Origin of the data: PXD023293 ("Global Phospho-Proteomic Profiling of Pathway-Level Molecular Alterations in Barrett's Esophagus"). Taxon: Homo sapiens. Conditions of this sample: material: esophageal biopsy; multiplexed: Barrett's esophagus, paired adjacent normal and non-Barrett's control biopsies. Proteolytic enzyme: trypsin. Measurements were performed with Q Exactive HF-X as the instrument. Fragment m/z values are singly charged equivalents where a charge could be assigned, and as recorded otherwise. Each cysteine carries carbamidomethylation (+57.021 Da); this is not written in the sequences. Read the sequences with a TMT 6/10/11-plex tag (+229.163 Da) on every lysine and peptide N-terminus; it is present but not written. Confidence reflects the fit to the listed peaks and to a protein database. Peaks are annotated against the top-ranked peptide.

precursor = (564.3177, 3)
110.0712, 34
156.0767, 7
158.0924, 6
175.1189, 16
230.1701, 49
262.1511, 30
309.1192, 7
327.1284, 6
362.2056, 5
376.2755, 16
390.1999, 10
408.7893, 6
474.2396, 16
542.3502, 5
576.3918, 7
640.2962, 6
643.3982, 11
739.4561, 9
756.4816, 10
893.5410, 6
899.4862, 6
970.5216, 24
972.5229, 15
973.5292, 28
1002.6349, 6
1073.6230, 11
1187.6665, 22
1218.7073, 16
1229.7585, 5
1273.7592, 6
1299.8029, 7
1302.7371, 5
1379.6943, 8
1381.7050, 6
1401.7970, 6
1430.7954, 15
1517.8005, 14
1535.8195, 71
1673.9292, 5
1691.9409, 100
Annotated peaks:
- 158.09: y1-NH3
- 175.12: y1
- 230.17: cleaved tag
- 262.15: y2
- 474.24: b2
- 1073.62: b5
- 1187.67: b6
Possible peptides:
1. EDIKENLESR | 99%
PTMs: only the fixed ones
Monoisotopic mass: 1689.9303 Da
Matched intensity: 23%
From protein: 3-mercaptopyruvate sulfurtransferase (MPST, P25325)
Residues: 167-176
Precursor neutral mass: 1689.931 Da
Residues the ladder does not order: E1-D2, I3-E5, L7-E8